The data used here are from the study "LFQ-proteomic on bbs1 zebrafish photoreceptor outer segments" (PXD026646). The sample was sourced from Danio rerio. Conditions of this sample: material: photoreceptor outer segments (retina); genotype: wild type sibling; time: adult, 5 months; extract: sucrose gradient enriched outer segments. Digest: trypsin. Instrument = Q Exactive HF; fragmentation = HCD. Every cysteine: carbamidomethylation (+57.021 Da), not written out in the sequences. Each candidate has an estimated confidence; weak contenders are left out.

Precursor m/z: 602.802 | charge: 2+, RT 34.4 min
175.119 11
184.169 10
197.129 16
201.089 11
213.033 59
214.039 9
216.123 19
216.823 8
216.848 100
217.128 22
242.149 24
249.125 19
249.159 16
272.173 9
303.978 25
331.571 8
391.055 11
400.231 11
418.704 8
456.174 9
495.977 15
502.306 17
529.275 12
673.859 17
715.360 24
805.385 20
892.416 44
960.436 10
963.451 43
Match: AAVASFEEQPR (99%)
Modified residues: none
Theoretical neutral mass: 1203.5884 Da
Share of listed intensity explained: 29%
From protein: Drebrin-like b (dbnlb, F1QIB3)
Organism: Danio rerio
Order not shown by the fragments: A1-V3, S5-E7
What each peak is: 175.12 = y1+; 242.15 = b3+; 272.17 = y2+; 400.23 = y3+; 529.28 = y4+; 805.39 = b8+; 892.42 = y7+; 963.45 = y8+